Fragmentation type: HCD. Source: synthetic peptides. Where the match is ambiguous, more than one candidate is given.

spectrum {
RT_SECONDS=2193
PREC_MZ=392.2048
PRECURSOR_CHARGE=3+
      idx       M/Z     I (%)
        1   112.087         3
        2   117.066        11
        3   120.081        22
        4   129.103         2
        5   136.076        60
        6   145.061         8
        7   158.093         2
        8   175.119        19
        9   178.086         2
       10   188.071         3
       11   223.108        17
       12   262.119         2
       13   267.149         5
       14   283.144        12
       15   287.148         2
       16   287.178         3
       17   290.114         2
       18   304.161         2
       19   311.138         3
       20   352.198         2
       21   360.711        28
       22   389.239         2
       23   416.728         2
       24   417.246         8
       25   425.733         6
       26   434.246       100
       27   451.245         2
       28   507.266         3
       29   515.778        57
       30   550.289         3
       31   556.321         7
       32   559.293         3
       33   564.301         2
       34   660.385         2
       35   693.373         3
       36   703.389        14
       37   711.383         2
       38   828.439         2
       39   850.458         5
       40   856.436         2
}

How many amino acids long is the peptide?
It has 9 residues.

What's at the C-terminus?
Arginine, written R.

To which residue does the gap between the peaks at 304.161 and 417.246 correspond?
The gap is 113.085, which matches leucine or isoleucine (L/I), residue mass 113.084.

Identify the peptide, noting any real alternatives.
GSYFFRLER, 0.99

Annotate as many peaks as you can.
112.09 [imm(R-NH3)]; 117.07 [a2]; 120.08 [imm(F)]; 136.08 [imm(Y)]; 145.06 [b2]; 158.09 [y1-NH3]; 175.12 [y1]; 283.14 [int(YF-CO)]; 287.18 [y4++]; 290.11 [b3-H2O]; 304.16 [y2]; 311.14 [int(YF)]; 352.20 [y5-NH3++]; 360.71 [y5++]; 417.25 [y3]; 425.73 [y6-NH3++]; 434.25 [y6++]; 451.25 [int(FFR)]; 507.27 [y7-NH3++]; 515.78 [y7++]; 550.29 [y8-H2O++]; 556.32 [y4-NH3]; 559.29 [y8++]; 703.39 [y5-NH3]; 850.46 [y6-NH3]

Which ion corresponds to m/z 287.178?
The annotation at m/z 287.178 is y4++, which stands for the last 4 residues (RLER), charge 2+.

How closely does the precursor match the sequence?
Error -0.4 ppm vs. calculated m/z 392.2050.

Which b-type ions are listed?
b2.